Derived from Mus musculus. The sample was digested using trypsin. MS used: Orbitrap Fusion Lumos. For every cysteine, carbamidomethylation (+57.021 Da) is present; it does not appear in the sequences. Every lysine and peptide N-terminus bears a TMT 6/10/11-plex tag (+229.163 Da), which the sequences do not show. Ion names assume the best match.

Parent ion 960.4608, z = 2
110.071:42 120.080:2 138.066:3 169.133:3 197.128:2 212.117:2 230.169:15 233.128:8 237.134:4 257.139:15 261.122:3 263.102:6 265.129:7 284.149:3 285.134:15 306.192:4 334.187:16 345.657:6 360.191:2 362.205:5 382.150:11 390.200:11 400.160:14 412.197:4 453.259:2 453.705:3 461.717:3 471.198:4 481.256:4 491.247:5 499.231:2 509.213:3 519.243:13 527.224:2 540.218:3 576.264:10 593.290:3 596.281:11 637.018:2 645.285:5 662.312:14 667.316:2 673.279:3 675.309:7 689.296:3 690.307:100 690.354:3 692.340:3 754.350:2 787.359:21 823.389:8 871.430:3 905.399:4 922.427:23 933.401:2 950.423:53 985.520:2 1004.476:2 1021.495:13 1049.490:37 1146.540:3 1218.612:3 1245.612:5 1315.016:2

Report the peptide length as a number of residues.
15 amino acid residues.

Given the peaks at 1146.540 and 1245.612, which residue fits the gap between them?
The distance between the peaks is 99.072, which fits the residue mass of valine (V), 99.068.

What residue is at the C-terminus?
Valine, written V.

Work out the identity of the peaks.
675.31 (y6); 871.43 (y8); 390.20 (b1); 519.24 (b2); 576.26 (b3); 690.31 (b4); 787.36 (b5); 950.42 (b6); 1049.49 (b7); 1146.54 (b8); 1245.61 (b9); 692.34 (y13-H2O++); 673.28 (b4-NH3); 933.40 (b6-NH3); 362.21 (a1); 491.25 (a2); 662.31 (a4); 922.43 (a6); 1021.50 (a7); 169.13 (int VP-CO); 197.13 (int VP); 233.13 (int PY-CO); 237.13 (int VH); 257.14 (int HF-CO); 261.12 (int PY); 263.10 (int FD); 285.13 (int HF); 334.19 (int PVH); 360.19 (int PYV); 400.16 (int HFD); 471.20 (int HFDA); 481.26 (int PVHF); 499.23 (int VHFD); 596.28 (int PVHFD); 667.32 (int PVHFDA); 110.07 (Imm-H); 120.08 (Imm-F); 230.17 (cleaved tag)

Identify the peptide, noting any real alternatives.
CEGNPYVPVHFDASV
Match confidence: almost certain, 99%
Alternative assignments: none

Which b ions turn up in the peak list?
b1, b2, b3, b4, b5, b6, b7, b8 and b9.